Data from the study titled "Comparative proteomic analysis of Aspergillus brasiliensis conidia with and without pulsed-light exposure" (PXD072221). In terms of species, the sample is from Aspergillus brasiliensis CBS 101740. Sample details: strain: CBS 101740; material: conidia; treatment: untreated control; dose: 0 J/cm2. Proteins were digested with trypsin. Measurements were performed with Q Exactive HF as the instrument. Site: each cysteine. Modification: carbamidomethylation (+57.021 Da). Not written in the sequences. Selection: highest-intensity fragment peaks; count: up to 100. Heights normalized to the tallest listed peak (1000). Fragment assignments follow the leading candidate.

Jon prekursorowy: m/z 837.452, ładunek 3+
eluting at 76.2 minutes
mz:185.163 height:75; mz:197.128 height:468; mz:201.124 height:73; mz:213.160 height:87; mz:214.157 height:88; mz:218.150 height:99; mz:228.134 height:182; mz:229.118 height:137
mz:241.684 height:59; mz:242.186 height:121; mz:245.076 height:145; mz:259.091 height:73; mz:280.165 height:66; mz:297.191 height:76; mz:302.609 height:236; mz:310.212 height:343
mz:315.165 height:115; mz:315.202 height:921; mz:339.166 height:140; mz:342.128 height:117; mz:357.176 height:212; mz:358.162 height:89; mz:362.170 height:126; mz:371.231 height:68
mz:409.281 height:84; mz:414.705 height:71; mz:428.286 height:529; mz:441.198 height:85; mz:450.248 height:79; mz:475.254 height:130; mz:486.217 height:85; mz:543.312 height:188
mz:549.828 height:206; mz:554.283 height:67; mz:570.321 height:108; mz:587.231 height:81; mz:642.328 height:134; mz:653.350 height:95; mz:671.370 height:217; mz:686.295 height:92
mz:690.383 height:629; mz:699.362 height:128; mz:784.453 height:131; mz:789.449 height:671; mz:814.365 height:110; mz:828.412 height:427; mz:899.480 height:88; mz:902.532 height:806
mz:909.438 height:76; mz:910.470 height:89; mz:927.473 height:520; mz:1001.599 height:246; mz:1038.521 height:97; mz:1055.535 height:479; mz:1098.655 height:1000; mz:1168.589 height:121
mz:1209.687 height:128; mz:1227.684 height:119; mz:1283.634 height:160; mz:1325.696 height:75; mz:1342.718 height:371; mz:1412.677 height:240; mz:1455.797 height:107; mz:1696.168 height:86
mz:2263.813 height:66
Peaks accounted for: 218.15 -> y2 +AK, 315.20 -> y3 +P, 428.29 -> y4 +L, 543.31 -> y5 +D, 690.38 -> y6 +F, 789.45 -> y7 +V, 902.53 -> y8 +L, 1001.60 -> y9 +V, 1098.66 -> y10 +P, 549.83 -> y10²⁺, 1227.68 -> y11 +E, 1342.72 -> y12 +D, 1455.80 -> y13 +I, 242.19 -> b2 +LK, 371.23 -> b3 +E, 570.32 -> b6 +AGA, 699.36 -> b7 +E, 828.41 -> b8 +E, 414.71 -> b8²⁺, 927.47 -> b9 +V, 1055.54 -> b10 +Q, 1283.63 -> b12 +ID, 642.33 -> b12²⁺, 1412.68 -> b13 +E, 201.12 -> y2-NH3, 297.19 -> y3-H2O, 1209.69 -> y11-H2O, 1325.70 -> y12-NH3, 1038.52 -> b10-NH3, 671.37 -> a7, 899.48 -> a9, 185.16 -> int(VL-CO), 197.13 -> int(PV), 213.16 -> int(VL), 228.13 -> int(VQ), 229.12 -> int(EV), 245.08 -> int(DE), 259.09 -> int(EE), 310.21 -> int(PVL), 339.17 -> int(EVQ-H2O), 342.13 -> int(DEP), 357.18 -> int(EVQ), 358.16 -> int(EEV), 362.17 -> int(VFD), 409.28 -> int(PVLV), 441.20 -> int(DEPV), 475.25 -> int(LVFD), 486.22 -> int(EEVQ)
Sequence: LKEAGAEEVQIDEPVLVFDLPAK
Conf.: near certain, 99%
Mods: none
Explained intensity: 88%
Backbone bonds with an ion: 18 of 22
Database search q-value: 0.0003
Species: Aspergillus brasiliensis
Neutral mass: 2509.334 Da
Residues whose order the peaks leave open: L1-K2, A4-A6, A22-K23